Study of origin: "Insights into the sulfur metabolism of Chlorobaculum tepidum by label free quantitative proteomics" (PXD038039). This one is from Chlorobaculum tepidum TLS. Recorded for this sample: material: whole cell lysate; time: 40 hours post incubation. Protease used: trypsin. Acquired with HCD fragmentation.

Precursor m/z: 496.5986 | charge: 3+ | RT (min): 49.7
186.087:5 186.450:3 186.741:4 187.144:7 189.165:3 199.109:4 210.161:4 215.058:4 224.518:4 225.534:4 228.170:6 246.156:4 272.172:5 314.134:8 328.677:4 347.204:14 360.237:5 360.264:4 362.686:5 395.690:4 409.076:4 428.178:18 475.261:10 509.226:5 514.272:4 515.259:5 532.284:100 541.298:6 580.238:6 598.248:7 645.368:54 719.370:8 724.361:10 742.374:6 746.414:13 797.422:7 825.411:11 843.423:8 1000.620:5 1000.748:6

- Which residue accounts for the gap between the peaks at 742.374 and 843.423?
  They sit 101.049 apart, and that matches threonine (T) (residue mass 101.048).

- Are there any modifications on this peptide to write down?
  No reportable modification.

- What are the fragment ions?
  246.16	y(2)
347.20	y(3)
475.26	y(4)
532.28	y(5)
645.37	y(6)
746.41	y(7)
228.17	b(2)
541.30	b(5)
742.37	b(7)
843.42	b(8)
514.27	y(5)-H2O
515.26	y(5)-NH3
210.16	b(2)-H2O
724.36	b(7)-H2O
362.69	b(7)-H2O^2+
825.41	b(8)-H2O
186.09	int(GQ)
199.11	int(PT)
314.13	int(PTD)
428.18	int(PTDN)

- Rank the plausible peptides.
  * KVPTDNSTLGQTAR (confidence 0.99)

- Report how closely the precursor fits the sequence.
  The error is 0.0 ppm, given a calculated m/z of 496.5986.

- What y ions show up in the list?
  y2, y3, y4, y5, y6 and y7.

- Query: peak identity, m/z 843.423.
  The signal at m/z 843.423 corresponds to b(8), namely the first 8 residues (KVPTDNST), charge 1+.